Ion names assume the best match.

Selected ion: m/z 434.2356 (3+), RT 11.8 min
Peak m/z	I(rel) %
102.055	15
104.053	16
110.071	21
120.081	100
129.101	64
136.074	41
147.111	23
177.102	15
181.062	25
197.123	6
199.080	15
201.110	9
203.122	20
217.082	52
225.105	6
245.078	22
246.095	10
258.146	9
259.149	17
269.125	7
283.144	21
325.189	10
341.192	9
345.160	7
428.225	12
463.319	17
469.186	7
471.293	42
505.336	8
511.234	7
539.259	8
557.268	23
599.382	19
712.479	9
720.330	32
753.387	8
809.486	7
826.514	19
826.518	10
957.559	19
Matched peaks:
mz,ion
102.055,immonium E
104.053,immonium M
129.101,y1-18
147.111,y1
217.082,a2
245.078,b2
258.146,y2-17
325.189,internal-PVQ
345.160,internal-VMN
428.225,p-18^3
471.293,y4
599.382,y5
712.479,y6
809.486,y7-17
826.514,y7
957.559,y8
Match: DEVMNIKPVQK
Conf.: 99%
Modifications: none
Formula: C56H97N15O18S
Mass error: -0.5 ppm
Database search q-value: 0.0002

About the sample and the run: Proteolytic enzyme: trypsin.